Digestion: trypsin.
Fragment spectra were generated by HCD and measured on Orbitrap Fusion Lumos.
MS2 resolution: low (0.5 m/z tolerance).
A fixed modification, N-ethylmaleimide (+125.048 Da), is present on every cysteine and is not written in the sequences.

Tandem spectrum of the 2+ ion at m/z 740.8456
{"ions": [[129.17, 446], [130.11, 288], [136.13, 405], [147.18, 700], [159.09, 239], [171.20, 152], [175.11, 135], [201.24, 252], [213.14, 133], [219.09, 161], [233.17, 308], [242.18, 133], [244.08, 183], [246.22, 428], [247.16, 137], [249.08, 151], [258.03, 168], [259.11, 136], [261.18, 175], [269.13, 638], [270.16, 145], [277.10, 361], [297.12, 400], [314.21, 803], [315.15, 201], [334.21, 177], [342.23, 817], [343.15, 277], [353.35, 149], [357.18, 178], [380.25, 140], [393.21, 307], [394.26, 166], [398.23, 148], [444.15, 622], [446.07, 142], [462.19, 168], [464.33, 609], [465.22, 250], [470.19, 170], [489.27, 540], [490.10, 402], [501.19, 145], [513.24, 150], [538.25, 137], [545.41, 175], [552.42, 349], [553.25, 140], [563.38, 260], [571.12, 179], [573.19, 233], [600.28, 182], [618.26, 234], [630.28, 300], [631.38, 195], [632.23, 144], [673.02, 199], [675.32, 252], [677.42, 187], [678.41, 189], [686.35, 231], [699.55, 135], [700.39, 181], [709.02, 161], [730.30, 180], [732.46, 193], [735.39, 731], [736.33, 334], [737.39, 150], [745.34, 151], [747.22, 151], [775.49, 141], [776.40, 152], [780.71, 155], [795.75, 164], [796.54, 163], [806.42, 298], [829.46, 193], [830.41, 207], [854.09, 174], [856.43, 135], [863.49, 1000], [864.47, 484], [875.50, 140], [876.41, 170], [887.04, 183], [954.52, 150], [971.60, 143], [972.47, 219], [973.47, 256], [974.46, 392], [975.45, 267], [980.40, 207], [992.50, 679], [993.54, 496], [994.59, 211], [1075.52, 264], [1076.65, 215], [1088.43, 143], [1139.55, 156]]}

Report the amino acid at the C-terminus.
Lysine, i.e. K.

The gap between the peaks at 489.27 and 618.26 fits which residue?
The residue mass of glutamate (E) is 129.04, which matches the gap of 128.99.

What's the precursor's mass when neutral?
The value is 1479.677 Da, the product of (m/z − 1.00728) and 2.

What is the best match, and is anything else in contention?
1. CLM[+15.9949]EGAGDVAFVK: secure, 99%

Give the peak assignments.
  147.18 y1
  246.22 y2
  393.21 y3
  464.33 y4
  563.38 y5
  678.41 y6
  735.39 y7
  806.42 y8
  863.49 y9
  992.50 y10
  1139.55 y11
  342.23 b2
  489.27 b3
  618.26 b4
  675.32 b5
  1088.43 b10
  129.17 y1-H2O
  545.41 y5-H2O
  600.28 b4-H2O
  314.21 a2
  465.22 y4 isotope
  736.33 y7 isotope
  864.47 y9 isotope
  993.54 y10 isotope

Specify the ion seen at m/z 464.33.
The ion y4 accounts for m/z 464.33: the last 4 residues (AFVK), charge 1+.

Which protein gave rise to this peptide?
Serotransferrin (TF, Q29443, Bos taurus), residues 217 to 229.

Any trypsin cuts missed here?
Missed sites: 0.